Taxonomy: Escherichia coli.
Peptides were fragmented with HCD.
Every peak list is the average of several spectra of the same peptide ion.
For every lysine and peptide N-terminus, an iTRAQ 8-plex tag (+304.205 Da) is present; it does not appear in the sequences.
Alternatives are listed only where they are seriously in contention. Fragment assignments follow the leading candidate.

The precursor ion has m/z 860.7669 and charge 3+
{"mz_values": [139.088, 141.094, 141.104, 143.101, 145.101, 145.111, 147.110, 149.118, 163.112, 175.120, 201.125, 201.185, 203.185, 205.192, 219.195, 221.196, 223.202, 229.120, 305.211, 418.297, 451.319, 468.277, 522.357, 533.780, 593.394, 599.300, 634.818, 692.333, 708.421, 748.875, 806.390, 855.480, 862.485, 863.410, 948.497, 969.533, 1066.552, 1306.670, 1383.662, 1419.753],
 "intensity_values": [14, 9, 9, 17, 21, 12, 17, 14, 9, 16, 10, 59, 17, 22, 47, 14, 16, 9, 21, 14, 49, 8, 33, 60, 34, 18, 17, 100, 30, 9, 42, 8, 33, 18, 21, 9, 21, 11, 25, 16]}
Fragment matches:
y1 +K	451.319
y2 +A	522.357
y3 +A	593.394
y4 +D	708.421
y6 +NF	969.533
b1 +Y	468.277
b6	1066.552
b6++	533.780
b7++ +M	599.300
b8++ +A	634.818
b9 +D	1383.662
b9++	692.333
b10++ +L	748.875
b11++ +D	806.390
b12++ +N	863.410
int. DL-CO	201.125
int. DL	229.120
whole tag	305.211
Peptide: YRPETDMADLDNFDAAK (confidence 99%)
Modified residues: only the fixed ones
Chemical formula: C98[13C]14H174N28[15N]2O37S
Calculated mass: 2579.2787 Da
Intensity explained: 55%
Bond coverage: 12 of 16